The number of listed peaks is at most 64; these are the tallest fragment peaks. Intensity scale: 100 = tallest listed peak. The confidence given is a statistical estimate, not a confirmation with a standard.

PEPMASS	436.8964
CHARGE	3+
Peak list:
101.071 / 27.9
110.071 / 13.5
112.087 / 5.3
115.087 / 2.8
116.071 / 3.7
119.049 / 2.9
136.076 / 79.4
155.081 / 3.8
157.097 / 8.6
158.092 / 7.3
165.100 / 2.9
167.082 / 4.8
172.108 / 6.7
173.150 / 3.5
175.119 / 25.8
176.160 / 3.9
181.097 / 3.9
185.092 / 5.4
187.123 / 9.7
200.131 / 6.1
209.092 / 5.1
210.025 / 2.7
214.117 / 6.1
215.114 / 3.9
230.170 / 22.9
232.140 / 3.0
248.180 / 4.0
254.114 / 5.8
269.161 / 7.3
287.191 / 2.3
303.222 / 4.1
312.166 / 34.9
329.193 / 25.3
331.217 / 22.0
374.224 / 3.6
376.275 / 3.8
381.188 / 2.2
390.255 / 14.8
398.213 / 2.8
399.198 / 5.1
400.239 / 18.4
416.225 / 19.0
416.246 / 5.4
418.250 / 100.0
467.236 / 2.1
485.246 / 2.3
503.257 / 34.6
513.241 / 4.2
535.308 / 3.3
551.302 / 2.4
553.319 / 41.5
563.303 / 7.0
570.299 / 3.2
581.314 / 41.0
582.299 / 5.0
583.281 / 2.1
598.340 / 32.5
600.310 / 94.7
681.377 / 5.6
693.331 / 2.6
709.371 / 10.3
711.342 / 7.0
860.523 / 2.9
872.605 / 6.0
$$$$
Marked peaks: y_1 175.119; y_2 232.140; y_3 329.193; y_3^2+ 165.100; y_4 416.225; y_5 503.257; y_6 600.310; b_1 331.217; b_2 418.250; b_3 581.314; b_4 709.371; y_1-NH3 158.092; y_2-NH3 215.114; y_3-NH3 312.166; y_4-H2O 398.213; y_4-NH3 399.198; y_5-H2O 485.246; y_6-H2O 582.299; y_6-NH3 583.281; y_7-NH3 711.342; b_2-H2O 400.239; b_3-H2O 563.303; a_1 303.222; a_2 390.255; a_3 553.319; a_4 681.377; int. PG 155.081; int. PS-CO 157.097; int. PS-H2O 167.082; int. PS 185.092; Imm-Q 101.071; Imm-R-NH3 112.087; Imm-Y 136.076; tag ion 230.170
Match: (tmt)-TSYQPSSPGR [firm]
Molecular formula: C53[13C]4H90N15[15N]O19; Calculated monoisotopic mass: 1307.6673 Da; Cleavages seen: 9 of 9; Measured neutral mass: 1307.667 Da; Order not shown by the fragments: none

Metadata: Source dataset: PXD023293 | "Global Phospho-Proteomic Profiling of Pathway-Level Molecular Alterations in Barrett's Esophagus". Biological source: Homo sapiens. Sample details: material: esophageal biopsy; multiplexed: Barrett's esophagus, paired adjacent normal and non-Barrett's control biopsies. The digest was prepared with trypsin. The spectra were recorded on Q Exactive HF-X. These are deconvoluted peaks, so an ion of higher charge, the precursor included, can appear at its 1+ m/z.